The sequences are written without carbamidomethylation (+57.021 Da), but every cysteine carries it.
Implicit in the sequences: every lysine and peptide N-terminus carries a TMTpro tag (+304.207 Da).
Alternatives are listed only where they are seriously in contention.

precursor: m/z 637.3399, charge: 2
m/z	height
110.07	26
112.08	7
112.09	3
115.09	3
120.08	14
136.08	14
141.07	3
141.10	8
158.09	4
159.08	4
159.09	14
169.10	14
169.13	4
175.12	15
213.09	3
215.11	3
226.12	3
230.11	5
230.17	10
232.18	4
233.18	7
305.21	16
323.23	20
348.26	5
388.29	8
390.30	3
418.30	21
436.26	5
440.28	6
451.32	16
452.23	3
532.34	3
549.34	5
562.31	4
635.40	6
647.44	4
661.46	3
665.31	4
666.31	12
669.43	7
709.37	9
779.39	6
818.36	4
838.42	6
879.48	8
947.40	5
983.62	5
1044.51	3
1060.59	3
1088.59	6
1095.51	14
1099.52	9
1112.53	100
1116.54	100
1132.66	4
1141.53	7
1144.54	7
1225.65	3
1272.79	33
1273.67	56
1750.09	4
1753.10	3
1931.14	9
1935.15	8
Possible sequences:
1) MLCIGYGR, 85%
Modified residues: only the fixed ones; Elemental formula: C49[13C]7H93N13[15N]2O14S2; Precursor neutral mass: 1272.665 Da; Specificity: one end was not made by the enzyme
Peak annotations:
| m/z | ion |
|---|---|
| 175.12 | y1 |
| 452.23 | y4 |
| 838.42 | y7 |
| 436.26 | b1 |
| 549.34 | b2 |
| 709.37 | b3 |
| 879.48 | b5 |
| 158.09 | y1-NH3 |
| 215.11 | y2-NH3 |
| 1273.67 | precursor |
| 112.09 | imm(R-NH3) |
| 136.08 | imm(Y) |
| 305.21 | cleaved tag |

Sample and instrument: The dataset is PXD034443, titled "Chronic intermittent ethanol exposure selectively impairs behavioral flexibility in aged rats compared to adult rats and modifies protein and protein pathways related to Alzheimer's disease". The origin of the sample is Rattus norvegicus. The digestion used trypsin. Mass spectrometer used: Q Exactive HF.